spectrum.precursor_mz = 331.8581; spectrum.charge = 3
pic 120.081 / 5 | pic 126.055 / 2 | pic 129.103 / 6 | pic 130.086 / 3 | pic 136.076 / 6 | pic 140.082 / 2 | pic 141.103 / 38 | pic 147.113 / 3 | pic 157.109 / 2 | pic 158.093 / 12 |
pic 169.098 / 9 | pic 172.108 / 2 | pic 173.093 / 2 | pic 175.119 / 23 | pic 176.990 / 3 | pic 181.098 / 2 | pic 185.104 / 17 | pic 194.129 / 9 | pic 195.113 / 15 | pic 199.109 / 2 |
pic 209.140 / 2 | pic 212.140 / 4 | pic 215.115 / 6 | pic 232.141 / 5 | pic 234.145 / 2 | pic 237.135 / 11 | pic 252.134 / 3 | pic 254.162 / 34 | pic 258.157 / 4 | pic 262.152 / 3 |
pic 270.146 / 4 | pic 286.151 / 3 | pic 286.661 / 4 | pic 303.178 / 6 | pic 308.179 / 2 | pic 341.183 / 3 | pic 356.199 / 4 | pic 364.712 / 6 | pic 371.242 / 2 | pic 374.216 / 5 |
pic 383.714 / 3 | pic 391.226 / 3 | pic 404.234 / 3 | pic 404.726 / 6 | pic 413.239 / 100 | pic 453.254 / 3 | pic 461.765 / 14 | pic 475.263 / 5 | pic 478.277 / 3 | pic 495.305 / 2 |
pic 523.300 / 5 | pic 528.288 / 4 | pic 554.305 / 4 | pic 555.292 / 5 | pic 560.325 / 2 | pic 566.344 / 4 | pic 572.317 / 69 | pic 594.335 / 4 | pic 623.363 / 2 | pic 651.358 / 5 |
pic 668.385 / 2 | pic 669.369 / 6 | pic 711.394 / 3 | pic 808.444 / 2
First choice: APPRPTAAGR
Confidence in the match: near certain
Bond coverage: 9 of 9; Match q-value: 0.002; Precursor neutral mass: 992.552 Da; Residues whose order the peaks leave open: none
Interpreted peaks: 413.239 is y8++; 572.317 is y6; 141.103 is a2; 254.162 is PR internal; 175.119 is y1; 195.113 is PP internal; 461.765 is y9++; 158.093 is y1-NH3; 169.098 is b2; 404.726 is y8-NH3++; 364.712 is y7++; 303.178 is y3; 215.115 is y2-NH3; 475.263 is y5; 374.216 is y4; 232.141 is y2; 523.300 is PRPTA internal; 555.292 is y6-NH3; 270.146 is PTA internal; 554.305 is y6-H2O; 356.199 is y7-NH3++; 594.335 is PRPTAA internal; 286.661 is y6++; 711.394 is y7-NH3; 252.134 is PTA-H2O internal; 341.183 is PTAA internal; 453.254 is y9-NH3++; 286.151 is y3-NH3; 808.444 is y8-NH3; 199.109 is PT internal; 308.179 is y9+++; 157.109 is y1-H2O; 173.093 is TA internal; 181.098 is PT-H2O internal

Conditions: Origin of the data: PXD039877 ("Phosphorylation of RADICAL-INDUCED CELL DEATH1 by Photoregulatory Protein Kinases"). Species of origin: Arabidopsis thaliana. Conditions of this sample: material: recombinant GST-RCD1 protein; treatment: in vitro kinase assay with GST-PPK3; extract: TiO2 phosphopeptide enrichment. The digest was prepared with trypsin. The spectra come from Q Exactive HF, and fragmentation was by HCD.